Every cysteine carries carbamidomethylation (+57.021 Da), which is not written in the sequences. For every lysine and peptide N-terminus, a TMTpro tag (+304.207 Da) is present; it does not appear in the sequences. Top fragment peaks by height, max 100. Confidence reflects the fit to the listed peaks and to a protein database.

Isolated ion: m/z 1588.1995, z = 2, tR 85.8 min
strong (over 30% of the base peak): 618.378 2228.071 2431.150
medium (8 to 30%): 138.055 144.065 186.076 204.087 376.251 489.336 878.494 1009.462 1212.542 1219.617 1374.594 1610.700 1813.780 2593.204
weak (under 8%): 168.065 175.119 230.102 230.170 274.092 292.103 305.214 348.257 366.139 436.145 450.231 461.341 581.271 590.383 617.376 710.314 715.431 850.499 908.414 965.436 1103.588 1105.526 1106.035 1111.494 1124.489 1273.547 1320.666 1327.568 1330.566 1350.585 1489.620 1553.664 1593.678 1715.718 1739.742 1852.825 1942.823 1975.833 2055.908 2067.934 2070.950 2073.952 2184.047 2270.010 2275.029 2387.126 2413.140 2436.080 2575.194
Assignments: 175.119 (y1 +R), 450.231 (y4 +TSS), 581.271 (y5 +M), 710.314 (y6 +E), 908.414 (y8 +PT), 1009.462 (y9 +T), 1124.489 (y10 +D), 1350.585 (y12 +PE), 1610.700 (y14 +PY), 1739.742 (y15 +E), 1852.825 (y16 +L), 376.251 (b1 +A), 489.336 (b2 +L), 618.378 (b3 +E), 715.431 (b4 +P), 878.494 (b5 +Y), 1219.617 (b8 +PED), 1320.666 (b9 +T), 1593.678 (y14-NH3), 348.257 (a1), 461.341 (a2), 590.383 (a3), 850.499 (a5), 138.055 (HexNAc fragment oxonium), 144.065 (HexNAc fragment oxonium), 168.065 (HexNAc-2H2O oxonium), 186.076 (HexNAc-H2O oxonium), 204.087 (HexNAc oxonium), 274.092 (NeuAc-H2O oxonium), 292.103 (NeuAc oxonium), 366.139 (HexHexNAc oxonium), 2228.071 (Y0), 2431.150 (Y1), 305.214 (cleaved tag)
Rank 1: ALEPYPEDTPTEMTSSR + O-linked sugar of composition HexNAc1Hex1NeuAc2 (+947.323 Da) (site open), fairly confident
Measured neutral mass: 3174.384 Da

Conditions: The sample was prepared from Rattus norvegicus. Sample conditions: material: hippocampus; time: young adult (8 weeks old at start); tmt mix: ethanol gavage and water gavage rats; fraction: 3. Cleaved with trypsin. Data acquired on Q Exactive HF.